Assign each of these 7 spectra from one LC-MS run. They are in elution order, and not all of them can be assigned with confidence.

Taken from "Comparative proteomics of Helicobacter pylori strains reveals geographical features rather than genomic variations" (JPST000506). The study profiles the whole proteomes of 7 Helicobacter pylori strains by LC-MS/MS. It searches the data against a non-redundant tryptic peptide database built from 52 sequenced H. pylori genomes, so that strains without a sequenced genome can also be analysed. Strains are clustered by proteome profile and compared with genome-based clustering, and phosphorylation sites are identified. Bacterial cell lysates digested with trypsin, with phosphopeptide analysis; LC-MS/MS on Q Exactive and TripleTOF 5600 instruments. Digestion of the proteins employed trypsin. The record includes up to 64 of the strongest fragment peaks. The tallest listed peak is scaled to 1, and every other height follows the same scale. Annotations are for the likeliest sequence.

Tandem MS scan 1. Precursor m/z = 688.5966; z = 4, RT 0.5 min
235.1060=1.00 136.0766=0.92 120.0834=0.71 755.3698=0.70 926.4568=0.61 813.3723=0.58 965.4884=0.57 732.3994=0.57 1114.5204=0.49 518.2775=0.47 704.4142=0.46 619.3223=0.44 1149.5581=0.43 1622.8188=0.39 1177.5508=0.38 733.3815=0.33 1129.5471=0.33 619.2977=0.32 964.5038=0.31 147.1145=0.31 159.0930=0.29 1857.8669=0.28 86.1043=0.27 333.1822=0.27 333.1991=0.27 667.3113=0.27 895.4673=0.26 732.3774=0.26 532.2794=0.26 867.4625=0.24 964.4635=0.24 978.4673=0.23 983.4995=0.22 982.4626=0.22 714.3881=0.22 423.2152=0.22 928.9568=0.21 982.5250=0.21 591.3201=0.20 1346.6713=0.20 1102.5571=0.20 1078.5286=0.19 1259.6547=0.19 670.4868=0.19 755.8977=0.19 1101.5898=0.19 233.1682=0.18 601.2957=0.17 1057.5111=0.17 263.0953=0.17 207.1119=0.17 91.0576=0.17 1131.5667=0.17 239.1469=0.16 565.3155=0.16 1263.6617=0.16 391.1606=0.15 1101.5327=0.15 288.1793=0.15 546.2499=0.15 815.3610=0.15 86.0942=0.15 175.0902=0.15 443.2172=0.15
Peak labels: 86.0942: immonium L/I | 120.0834: immonium F | 136.0766: immonium Y | 147.1145: y1 | 159.0930: immonium W | 207.1119: int SF-CO | 235.1060: int SF | 239.1469: b2-NH3 | 518.2775: b4 | 532.2794: y5 | 546.2499: int PFTEA | 591.3201: a5 | 601.2957: b5-H2O | 619.3223: b5 | 714.3881: b6-H2O | 732.3994: b6 | 755.3698: y13²⁺ | 867.4625: a7 | 895.4673: b7 | 928.9568: y16²⁺ | 964.5038: b8-H2O | 965.4884: b8-NH3 | 1101.5327: b18-H2O²⁺ | 1129.5471: b9 | 1259.6547: y11 | 1346.6713: y12 | 1622.8188: y14
Peptide: VRFDTLYSFIYSPRPFTEAGAWK, probability 0.90
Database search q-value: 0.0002; From protein: tRNA-2-methylthio-N(6)-dimethylallyladenosine synthase (miaB, P56131); Residues the ladder does not order: V1-D4, S8-F9, P13-E18, A19-W22

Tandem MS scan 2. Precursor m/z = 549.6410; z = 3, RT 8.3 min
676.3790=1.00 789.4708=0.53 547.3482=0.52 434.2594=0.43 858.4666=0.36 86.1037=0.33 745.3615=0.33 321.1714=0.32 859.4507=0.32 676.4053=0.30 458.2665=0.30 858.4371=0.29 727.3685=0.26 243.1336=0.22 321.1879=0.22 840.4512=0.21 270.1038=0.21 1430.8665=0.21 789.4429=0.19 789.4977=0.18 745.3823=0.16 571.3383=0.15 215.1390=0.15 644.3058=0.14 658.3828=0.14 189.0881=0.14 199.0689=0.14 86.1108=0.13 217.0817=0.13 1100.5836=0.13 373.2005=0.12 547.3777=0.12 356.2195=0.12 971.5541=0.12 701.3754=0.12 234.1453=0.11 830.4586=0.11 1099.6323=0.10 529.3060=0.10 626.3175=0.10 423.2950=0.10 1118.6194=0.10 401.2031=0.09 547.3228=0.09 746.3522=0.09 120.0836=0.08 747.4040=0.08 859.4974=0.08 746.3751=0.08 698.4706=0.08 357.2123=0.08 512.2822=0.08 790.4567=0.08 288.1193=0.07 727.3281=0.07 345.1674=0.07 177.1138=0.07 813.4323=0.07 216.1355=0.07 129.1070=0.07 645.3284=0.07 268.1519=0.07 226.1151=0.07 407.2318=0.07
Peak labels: 189.0881: a2 | 199.0689: b2-H2O | 215.1390: int TI | 216.1355: y2-H2O | 217.0817: b2 | 234.1453: y2 | 243.1336: int IE | 270.1038: b3-H2O | 288.1193: b3 | 321.1714: y3 | 356.2195: int IIE | 357.2123: int IKD | 401.2031: b4 | 434.2594: y4 | 529.3060: b5 | 547.3482: y5 | 626.3175: b6-H2O | 658.3828: y6-H2O | 676.3790: y6 | 727.3685: b7-H2O | 745.3823: b7 | 789.4708: y7 | 830.4586: a8 | 840.4512: b8-H2O | 858.4666: b8 | 971.5541: b9 | 1100.5836: b10 | 1118.6194: y10 | 1430.8665: y13
Peptide: DTAIKDTIIEILSSK, probability 0.99
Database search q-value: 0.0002; From protein: Flagellar protein FliL (fliL, A0AB37V1A8); Residues the ladder does not order: D1-T2, D6-T7, S14-K15

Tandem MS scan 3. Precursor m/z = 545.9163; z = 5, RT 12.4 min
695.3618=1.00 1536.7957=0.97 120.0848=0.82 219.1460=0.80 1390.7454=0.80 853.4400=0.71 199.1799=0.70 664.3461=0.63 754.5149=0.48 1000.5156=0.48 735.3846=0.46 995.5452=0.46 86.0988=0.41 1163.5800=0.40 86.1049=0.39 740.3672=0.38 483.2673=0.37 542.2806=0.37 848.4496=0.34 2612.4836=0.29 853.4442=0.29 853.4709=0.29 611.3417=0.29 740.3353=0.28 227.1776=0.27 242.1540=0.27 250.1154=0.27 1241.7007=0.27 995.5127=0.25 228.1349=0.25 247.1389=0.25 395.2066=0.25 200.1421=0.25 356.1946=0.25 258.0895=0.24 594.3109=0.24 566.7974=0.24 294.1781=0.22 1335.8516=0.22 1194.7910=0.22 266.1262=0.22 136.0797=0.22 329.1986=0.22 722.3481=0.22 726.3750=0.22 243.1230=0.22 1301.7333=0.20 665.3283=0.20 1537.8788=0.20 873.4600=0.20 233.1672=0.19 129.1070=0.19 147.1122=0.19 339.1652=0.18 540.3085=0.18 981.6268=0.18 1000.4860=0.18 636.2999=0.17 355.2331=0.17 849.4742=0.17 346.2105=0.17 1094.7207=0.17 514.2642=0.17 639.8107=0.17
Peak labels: 86.0988: immonium L/I | 147.1122: y1 | 199.1799: a2 | 227.1776: b2 | 346.2105: y3 | 355.2331: b3 | 356.1946: int LQN | 483.2673: y4 | 611.3417: y15³⁺ | 722.3481: y6-H2O | 740.3672: y6 | 853.4442: y7 | 1000.5156: y8 | 1163.5800: y9 | 1241.7007: y21-NH3²⁺ | 1335.8516: b12 | 2612.4836: y22
Peptide: ILQNIAKLKSLIINYFIEQHQAK, probability 0.99
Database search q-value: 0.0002; Residues the ladder does not order: N4-L8, K9-I12, I13-N14, E18-Q19, Q21-A22

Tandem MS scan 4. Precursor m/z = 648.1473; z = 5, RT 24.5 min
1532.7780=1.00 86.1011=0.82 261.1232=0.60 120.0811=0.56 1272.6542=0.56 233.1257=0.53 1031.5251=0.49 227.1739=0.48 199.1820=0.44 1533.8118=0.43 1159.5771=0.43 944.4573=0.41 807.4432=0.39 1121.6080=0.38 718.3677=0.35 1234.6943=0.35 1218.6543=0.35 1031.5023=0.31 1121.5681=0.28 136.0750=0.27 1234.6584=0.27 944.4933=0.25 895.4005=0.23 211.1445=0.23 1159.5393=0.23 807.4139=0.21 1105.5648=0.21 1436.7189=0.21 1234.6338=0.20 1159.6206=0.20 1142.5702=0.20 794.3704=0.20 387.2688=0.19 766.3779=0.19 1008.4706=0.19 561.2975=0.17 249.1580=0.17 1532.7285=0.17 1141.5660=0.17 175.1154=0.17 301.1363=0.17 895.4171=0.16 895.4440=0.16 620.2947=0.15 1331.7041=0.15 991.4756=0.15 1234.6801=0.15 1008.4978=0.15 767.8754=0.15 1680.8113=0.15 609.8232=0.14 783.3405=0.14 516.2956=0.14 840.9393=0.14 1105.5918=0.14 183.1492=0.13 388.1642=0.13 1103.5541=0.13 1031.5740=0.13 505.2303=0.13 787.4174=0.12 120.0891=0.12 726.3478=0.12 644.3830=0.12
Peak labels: 120.0811: immonium F | 136.0750: immonium Y | 199.1820: a2 | 227.1739: b2 | 387.2688: y3 | 561.2975: b11²⁺ | 644.3830: y5 | 718.3677: y11²⁺ | 807.4432: y6 | 944.4933: y7 | 1031.5251: y8 | 1121.6080: b11 | 1141.5660: y9-H2O | 1142.5702: y9-NH3 | 1159.5771: y9 | 1234.6801: b12 | 1272.6542: y10 | 1532.7780: y12
Peptide: ILLTGNSHGVELPLIFPYIQSHYQEVLR, probability 0.90
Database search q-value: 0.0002; Residues the ladder does not order: L3-E11, P13-F16, Q24-E25, V26-R28

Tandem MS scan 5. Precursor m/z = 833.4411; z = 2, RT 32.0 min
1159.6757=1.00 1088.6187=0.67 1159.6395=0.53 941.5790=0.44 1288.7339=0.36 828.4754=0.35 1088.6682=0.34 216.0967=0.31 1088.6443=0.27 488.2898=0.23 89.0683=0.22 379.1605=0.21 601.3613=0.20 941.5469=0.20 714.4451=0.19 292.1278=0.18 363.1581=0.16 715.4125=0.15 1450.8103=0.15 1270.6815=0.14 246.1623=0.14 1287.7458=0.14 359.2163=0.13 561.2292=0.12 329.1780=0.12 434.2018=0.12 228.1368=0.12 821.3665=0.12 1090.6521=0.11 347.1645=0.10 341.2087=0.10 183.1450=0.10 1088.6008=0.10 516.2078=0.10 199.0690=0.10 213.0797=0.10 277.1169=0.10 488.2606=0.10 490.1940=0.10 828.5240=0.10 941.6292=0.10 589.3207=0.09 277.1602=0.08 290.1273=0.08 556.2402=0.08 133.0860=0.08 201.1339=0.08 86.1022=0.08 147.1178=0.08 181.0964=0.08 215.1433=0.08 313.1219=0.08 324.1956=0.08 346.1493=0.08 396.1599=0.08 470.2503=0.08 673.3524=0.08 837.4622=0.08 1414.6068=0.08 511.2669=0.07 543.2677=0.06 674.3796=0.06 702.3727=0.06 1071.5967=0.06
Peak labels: 199.0690: b2-NH3 | 216.0967: b2 | 379.1605: b3 | 488.2898: y4 | 490.1940: b4-NH3 | 561.2292: b5-NH3 | 601.3613: y5 | 714.4451: y6 | 821.3665: b7-NH3 | 941.5790: y8 | 1088.6443: y9 | 1159.6757: y10 | 1287.7458: y11 | 1450.8103: y12
Peptide: TNYQAFLNLLEIAR, probability 0.99
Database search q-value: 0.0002; Residues the ladder does not order: T1-N2, L7-N8, E11-R14

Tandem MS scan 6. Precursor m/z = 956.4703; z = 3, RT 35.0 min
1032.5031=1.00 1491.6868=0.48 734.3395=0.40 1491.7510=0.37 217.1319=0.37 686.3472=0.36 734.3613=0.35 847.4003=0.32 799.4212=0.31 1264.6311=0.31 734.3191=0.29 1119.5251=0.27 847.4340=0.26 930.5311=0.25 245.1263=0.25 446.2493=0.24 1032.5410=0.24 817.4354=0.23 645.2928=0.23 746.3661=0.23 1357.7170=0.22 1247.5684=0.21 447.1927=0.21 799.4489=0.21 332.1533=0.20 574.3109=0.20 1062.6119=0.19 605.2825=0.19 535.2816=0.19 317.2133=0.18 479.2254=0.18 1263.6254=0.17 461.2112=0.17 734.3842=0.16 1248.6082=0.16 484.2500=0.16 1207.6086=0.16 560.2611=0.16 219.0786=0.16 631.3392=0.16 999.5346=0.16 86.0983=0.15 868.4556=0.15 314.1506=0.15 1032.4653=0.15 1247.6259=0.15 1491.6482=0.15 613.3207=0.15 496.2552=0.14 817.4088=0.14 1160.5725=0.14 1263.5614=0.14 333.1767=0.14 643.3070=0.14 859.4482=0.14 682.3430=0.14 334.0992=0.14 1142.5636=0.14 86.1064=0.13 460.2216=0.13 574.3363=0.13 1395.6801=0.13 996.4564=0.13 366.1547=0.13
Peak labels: 86.0983: immonium L/I | 317.2133: y3 | 447.1927: int ISMD | 574.3109: y6 | 631.3392: b6 | 645.2928: int PFSQGQ | 734.3395: y7 | 746.3661: y14²⁺ | 799.4212: b8-H2O | 817.4354: b8 | 847.4340: y8 | 930.5311: b9 | 999.5346: b10-H2O | 1032.5031: y10 | 1142.5636: y11-H2O | 1160.5725: y11 | 1247.6259: y12 | 1263.6254: b12 | 1491.7510: y14
Peptide: LPSVSFSVISMDLPFSQGQIC[Carbamidomethyl]GAEGIK, probability 0.90
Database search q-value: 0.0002; From protein: Thiol peroxidase (tpx, O25151); Residues the ladder does not order: L1-F6, S7-V8, S10-D12, P14-F15, G18-Q19, G22-E24, G25-K27

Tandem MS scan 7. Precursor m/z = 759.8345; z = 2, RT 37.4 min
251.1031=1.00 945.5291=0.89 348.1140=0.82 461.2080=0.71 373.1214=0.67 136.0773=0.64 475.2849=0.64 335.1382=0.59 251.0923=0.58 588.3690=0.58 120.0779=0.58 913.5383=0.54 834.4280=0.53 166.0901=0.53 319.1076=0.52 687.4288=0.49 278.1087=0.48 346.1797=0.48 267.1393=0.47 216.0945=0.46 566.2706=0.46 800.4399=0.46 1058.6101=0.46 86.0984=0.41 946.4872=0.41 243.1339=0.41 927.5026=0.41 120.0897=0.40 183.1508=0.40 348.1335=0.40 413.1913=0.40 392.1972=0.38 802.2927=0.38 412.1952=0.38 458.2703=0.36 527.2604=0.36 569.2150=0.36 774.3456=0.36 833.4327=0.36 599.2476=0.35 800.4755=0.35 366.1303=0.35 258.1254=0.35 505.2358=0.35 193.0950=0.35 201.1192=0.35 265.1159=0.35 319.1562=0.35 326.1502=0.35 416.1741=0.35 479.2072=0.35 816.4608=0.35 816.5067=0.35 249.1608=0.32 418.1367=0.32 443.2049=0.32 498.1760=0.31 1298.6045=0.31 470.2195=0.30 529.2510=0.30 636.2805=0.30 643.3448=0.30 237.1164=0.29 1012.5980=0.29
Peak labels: 86.0984: immonium L/I | 120.0779: immonium F | 136.0773: immonium Y | 251.1031: a2 | 348.1140: b3-H2O | 366.1303: b3 | 461.2080: b4-H2O | 479.2072: b4
Peptide: DYSLYLGYNYTF, probability 0.60